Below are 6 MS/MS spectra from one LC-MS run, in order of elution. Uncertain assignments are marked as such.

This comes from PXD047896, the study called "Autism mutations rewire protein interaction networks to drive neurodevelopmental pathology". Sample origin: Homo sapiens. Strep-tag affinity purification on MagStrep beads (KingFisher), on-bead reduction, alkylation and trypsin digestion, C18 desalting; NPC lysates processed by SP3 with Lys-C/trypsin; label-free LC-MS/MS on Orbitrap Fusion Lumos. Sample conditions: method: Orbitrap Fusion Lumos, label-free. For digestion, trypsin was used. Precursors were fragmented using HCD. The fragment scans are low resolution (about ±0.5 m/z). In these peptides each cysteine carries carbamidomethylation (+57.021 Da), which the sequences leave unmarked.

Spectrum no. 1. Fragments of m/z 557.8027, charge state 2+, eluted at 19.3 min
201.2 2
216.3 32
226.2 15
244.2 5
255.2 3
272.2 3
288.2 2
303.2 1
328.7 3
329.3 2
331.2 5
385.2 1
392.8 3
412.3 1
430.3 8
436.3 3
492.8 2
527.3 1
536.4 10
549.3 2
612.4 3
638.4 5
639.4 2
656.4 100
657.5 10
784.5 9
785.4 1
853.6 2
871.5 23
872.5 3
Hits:
* SQLTPEKSPK, 90%
Mods: none; Theoretical neutral mass: 1113.6030 Da
Fragment annotation: b2 (216.3) | y2-H2O (226.2) | y2 (244.2) | b3 (329.3) | y3 (331.2) | b7 2+ (392.8) | b4-H2O (412.3) | b4 (430.3) | b8 2+ (436.3) | b5 (527.3) | b6-H2O (638.4) | b6 (656.4) | b6 M+1 (657.5) | b7 (784.5) | b7 M+1 (785.4) | b8 (871.5) | b8 M+1 (872.5)

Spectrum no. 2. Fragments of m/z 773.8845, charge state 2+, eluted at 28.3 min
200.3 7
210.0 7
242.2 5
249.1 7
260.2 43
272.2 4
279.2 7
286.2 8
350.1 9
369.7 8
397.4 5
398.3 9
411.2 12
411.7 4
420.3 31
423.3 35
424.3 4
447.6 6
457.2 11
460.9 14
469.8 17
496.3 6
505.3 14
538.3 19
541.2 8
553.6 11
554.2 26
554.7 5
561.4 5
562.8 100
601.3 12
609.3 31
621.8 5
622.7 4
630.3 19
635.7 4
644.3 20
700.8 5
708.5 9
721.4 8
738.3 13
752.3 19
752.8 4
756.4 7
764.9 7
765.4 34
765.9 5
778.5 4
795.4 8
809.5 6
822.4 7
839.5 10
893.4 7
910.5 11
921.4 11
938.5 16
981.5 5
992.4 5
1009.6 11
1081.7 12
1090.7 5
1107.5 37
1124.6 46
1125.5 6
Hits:
* [Carbamyl]-RAGESGHTVADYLK, 55%
Fragment annotation: b1 (200.3) | y2-H2O (242.2) | y2 (260.2) | b8 2+ (420.3) | y3 (423.3) | y3 M+1 (424.3) | b4 (457.2) | b9 2+ (469.8) | b10 2+ (505.3) | y4 (538.3) | b11 2+ (562.8) | b6 (601.3) | y5 (609.3) | b12 2+ (644.3) | y6 (708.5) | b7-NH3 (721.4) | b7 (738.3) | precursor-H2O 2+ (764.9) | y7 (809.5) | b8-NH3 (822.4) | b8 (839.5) | a9 (910.5) | b9-NH3 (921.4) | b9 (938.5) | b10-NH3 (992.4) | b10 (1009.6) | y10 (1090.7) | b11-NH3 (1107.5) | b11 (1124.6) | b11 M+1 (1125.5)

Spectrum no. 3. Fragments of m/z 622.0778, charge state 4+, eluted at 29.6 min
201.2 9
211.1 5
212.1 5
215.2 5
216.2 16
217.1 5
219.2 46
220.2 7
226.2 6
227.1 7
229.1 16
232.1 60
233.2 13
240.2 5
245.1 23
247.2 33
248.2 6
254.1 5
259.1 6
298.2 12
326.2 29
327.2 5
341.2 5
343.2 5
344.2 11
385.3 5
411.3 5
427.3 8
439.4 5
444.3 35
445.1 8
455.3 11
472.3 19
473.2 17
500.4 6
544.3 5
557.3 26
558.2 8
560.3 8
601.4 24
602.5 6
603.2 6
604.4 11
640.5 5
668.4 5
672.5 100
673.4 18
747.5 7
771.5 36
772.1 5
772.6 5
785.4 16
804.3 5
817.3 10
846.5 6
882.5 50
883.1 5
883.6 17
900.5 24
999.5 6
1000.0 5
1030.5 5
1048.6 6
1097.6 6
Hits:
* VFIKENN[Deamidated]GKEEVSKPLDIPDGR, 80%
* VFIKEN[Deamidated]NGKEEVSKPLDIPDGR, 15%
Same sequence; the site is what is uncertain.
Fragment annotation (first sequence): y2-NH3 (215.2) | a2 (219.2) | b2-H2O (229.1) | y2 (232.1) | b2 (247.2) | y4-NH3 (427.3) | y4 (444.3) | y4 M+1 (445.1) | y5 (557.3) | y5 M+1 (558.2) | y6 (672.5) | y6 M+1 (673.4) | b21 3+ (771.5) | y7 (785.4) | b7 (846.5) | y8 (882.5) | y18 2+ (999.5) | y10 (1097.6)

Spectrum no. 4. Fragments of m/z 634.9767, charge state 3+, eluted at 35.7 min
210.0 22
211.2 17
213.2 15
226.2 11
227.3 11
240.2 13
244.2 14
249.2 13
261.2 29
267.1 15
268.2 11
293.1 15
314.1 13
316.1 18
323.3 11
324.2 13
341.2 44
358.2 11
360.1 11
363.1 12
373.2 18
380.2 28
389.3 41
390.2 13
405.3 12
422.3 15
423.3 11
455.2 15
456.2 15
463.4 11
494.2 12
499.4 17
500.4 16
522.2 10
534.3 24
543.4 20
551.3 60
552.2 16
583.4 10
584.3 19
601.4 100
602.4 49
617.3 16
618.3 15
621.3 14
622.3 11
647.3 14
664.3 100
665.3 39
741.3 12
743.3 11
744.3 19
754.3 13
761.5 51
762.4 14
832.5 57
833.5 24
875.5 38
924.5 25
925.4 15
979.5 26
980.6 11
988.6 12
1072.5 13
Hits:
* [Carbamyl]-QLHEIPAFYCPDKNK, 85%
Mods: carbamylation on the N-terminus; Theoretical neutral mass: 1901.9094 Da
Fragment annotation: y2-NH3 (244.2) | y2 (261.2) | y3 (389.3) | y3 M+1 (390.2) | b3-NH3 (405.3) | b3 (422.3) | b4-NH3 (534.3) | b4 (551.3) | b4 M+1 (552.2) | y5 (601.4) | y5 M+1 (602.4) | b5 (664.3) | b5 M+1 (665.3) | y12 2+ (741.3) | b6-H2O or y6-H2O (743.3) | y6 or b6 (761.5) | b7 (832.5) | b7 M+1 (833.5) | y7 (924.5) | y7 M+1 (925.4) | b8 (979.5) | b8 M+1 (980.6)

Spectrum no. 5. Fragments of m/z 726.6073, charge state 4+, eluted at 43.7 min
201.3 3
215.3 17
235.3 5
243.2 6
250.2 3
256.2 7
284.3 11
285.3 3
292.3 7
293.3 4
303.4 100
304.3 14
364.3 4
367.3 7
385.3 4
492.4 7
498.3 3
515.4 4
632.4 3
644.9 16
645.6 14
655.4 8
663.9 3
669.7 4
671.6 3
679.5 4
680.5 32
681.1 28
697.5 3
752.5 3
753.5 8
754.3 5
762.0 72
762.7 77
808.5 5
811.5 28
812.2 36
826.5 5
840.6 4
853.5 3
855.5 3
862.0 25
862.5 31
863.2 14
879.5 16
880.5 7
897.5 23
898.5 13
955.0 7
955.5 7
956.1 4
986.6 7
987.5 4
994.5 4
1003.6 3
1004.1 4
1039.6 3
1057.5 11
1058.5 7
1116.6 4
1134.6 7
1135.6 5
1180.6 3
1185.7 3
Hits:
* EIYKYEAPWTVYAMN[Deamidated]WSVRPDKR, 50%
* EIYKYEAPWTVYAMNWSVRPDKR picked at isotope +1, 5%
Either deamidation, or the instrument picked a heavier isotope.
Fragment annotation (first sequence): a2 (215.3) | b2 (243.2) | y2 (303.4) | y4 (515.4) | y10 2+ (645.6) | y11 2+ (681.1) | b5 (697.5) | y6-H2O (752.5) | y12 2+ (762.7) | y13 2+ (812.2) | b6 (826.5) | y14 2+ (862.5) | b7-H2O (879.5) | b7-H2O M+1 (880.5) | b7 (897.5) | b7 M+1 (898.5) | y15 2+ (955.5) | b8 (994.5) | y16 2+ (1004.1) | y17 2+ (1039.6) | b9 (1180.6) | y19 2+ (1185.7)

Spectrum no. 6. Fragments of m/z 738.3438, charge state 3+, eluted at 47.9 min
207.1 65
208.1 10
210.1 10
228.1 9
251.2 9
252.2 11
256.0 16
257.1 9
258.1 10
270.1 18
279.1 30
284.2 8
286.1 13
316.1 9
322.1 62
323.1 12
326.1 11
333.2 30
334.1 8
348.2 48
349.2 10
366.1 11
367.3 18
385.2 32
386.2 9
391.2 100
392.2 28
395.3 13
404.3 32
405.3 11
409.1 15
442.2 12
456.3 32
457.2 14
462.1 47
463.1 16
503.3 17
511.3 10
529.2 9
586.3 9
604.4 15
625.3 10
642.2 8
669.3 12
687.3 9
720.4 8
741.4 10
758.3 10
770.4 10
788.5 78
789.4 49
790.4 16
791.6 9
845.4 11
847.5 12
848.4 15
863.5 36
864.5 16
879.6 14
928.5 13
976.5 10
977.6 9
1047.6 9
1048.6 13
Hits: none found